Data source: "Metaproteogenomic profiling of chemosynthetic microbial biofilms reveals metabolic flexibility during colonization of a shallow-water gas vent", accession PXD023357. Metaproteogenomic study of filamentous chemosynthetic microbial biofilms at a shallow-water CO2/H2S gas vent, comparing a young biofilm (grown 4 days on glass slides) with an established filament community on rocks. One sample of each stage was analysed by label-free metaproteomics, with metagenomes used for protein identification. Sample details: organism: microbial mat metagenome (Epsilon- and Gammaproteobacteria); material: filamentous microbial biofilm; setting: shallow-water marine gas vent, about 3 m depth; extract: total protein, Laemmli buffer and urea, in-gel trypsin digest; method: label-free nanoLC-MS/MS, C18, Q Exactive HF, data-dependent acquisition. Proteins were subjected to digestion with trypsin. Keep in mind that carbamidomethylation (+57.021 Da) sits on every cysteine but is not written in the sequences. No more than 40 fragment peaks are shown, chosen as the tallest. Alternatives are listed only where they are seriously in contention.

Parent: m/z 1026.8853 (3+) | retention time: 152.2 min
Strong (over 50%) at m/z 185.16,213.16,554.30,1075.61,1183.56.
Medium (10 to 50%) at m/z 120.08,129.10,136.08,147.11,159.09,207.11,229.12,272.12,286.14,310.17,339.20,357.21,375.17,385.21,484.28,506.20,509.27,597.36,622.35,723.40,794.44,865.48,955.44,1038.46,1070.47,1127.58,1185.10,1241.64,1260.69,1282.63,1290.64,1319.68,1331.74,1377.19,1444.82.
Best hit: VLLDGVIDGQLDGAHMLAGQPLAATIGFGTK
Probability: 99%
Molecular formula: C137H224N36O42S
Monoisotopic mass: 3077.6220 Da
Explained intensity: 66%
Bond coverage: 16 of 30
Labelled peaks:
120.08 imm F
129.10 y_1-H2O
147.11 y_1
185.16 a_2
213.16 b_2
229.12 internal LD
272.12 internal DGV
286.14 internal LDG
339.20 internal QPL
357.21 internal LAAT
385.21 internal LDGV
509.27 y_5
597.36 b_6
622.35 y_6
723.40 y_7
794.44 y_8
865.48 y_9
1075.61 y_11
1127.58 y_23++
1185.10 y_24++
1241.64 y_25++
1260.69 y_13
1319.68 y_27++
1331.74 y_14
1377.19 y_28++
1444.82 y_15